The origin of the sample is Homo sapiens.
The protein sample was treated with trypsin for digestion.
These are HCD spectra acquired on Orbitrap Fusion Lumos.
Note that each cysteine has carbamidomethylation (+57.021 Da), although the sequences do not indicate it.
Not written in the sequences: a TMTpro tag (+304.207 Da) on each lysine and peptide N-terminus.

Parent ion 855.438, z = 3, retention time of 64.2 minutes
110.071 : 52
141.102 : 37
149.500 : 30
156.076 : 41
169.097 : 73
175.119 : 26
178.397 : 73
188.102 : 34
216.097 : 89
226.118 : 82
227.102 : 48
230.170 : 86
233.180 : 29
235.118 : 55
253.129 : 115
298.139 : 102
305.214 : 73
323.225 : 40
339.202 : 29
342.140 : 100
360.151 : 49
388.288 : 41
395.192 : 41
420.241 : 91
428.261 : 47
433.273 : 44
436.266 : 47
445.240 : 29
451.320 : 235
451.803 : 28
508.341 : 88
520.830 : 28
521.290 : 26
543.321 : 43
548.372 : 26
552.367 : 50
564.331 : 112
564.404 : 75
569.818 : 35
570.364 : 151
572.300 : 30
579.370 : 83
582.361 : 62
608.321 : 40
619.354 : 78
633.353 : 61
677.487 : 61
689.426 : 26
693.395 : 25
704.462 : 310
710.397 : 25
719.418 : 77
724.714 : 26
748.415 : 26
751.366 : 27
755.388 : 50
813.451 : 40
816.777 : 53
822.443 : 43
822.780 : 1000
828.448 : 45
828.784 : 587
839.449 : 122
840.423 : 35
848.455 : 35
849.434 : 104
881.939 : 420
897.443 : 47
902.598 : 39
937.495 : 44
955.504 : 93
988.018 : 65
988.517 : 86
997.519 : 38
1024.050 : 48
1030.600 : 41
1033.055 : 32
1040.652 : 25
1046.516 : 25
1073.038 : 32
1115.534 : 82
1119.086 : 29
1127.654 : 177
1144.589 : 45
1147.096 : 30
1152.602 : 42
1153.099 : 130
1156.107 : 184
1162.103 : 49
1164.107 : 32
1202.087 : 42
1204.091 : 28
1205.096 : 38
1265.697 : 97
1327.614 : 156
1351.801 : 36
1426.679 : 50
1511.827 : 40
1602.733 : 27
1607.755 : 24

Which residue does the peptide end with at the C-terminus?
That is lysine (K).

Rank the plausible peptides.
1. DTSFTVCPDVPRT[Phospho]PVGK (0.99)

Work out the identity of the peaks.
- whole tag, 305.214
- b1, 420.241
- y1, 451.320
- y2, 508.341
- y7-H3PO4++, 520.830
- b2, 521.290
- y7++, 569.818
- y8-H3PO4++, 570.364
- b3, 608.321
- y8++, 619.354
- y4, 704.462
- b4, 755.388
- parent-H3PO4+++, 822.780
- b12++, 840.423
- parent-H2O+++, 849.434
- b13-H3PO4++, 881.939
- b6-H2O, 937.495
- b6, 955.504
- y16-H3PO4++, 1024.050
- y7-H3PO4, 1040.652
- y16++, 1073.038
- b7, 1115.534
- b9, 1327.614
- y10-H3PO4, 1351.801
- b10, 1426.679
- y11-H3PO4, 1511.827

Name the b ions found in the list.
b1, b2, b3, b4, b6, b7, b9, b10 and b12.

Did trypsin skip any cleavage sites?
Total missed: 1 (after R12).